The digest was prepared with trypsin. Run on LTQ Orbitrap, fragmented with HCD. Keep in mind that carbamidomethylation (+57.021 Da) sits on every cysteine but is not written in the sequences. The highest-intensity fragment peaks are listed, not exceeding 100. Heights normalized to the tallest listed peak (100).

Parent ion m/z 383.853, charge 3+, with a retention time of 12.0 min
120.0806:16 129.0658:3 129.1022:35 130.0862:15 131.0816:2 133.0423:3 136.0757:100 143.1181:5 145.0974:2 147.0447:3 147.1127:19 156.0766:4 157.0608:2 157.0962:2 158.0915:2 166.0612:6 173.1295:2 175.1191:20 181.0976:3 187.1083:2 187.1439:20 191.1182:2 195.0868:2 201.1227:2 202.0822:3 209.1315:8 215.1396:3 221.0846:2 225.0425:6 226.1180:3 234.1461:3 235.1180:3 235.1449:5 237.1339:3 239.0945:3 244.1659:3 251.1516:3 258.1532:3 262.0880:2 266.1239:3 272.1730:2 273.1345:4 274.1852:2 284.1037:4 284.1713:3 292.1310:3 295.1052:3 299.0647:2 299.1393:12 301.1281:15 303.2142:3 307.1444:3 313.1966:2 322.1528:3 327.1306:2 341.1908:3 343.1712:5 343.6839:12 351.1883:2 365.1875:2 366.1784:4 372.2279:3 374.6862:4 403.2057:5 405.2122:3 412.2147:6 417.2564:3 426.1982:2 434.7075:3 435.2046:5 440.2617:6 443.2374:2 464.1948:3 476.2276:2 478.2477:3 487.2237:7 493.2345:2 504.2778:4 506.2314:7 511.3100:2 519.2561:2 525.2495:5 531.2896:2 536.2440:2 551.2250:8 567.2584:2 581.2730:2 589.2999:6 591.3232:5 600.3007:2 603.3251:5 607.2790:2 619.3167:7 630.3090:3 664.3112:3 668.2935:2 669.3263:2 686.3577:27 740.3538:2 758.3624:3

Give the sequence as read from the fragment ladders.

At charge 3+, a precursor m/z of 383.853 gives a neutral mass of 1148.537 Da.

y ions, from the C-terminus, starting at water plus a proton (19.018):
y1 175.1191: +156.1013 = R
y2 303.2142: +128.0951 = K
y3 417.2564: +114.0422 = N
y5 589.2999: +172.0435 = possibly D + G
y6 686.3577: +97.0578 = P
From the last y ion to the whole peptide (MH+): 463.19 = a stretch of undetermined residues

b ladder, starting at 1.007 for a proton, read from the N-terminus:
b2 327.1306: +326.1233 = tentatively Y + Y
b3 464.1948: +137.0642 = H

These singly charged ions give only part of the sequence: [326.1233]HP[172.0435]NKR.

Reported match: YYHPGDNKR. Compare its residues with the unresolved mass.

- YY: calculated 326.127, observed 326.1233
- GD: calculated 172.048, observed 172.0435
Calculated mass 1148.536 Da; observed 1148.537 Da.

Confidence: 99%
Matched peaks:
imm Y	136.0757
y1-NH3	158.0915
y1	175.1191
y3++	209.1315
a2	299.1393
y2	303.2142
b2	327.1306
y6++	343.6839
y7-H2O++	403.2057
y7++	412.2147
y3	417.2564
b3	464.1948
y5	589.2999
y6-NH3	669.3263
y6	686.3577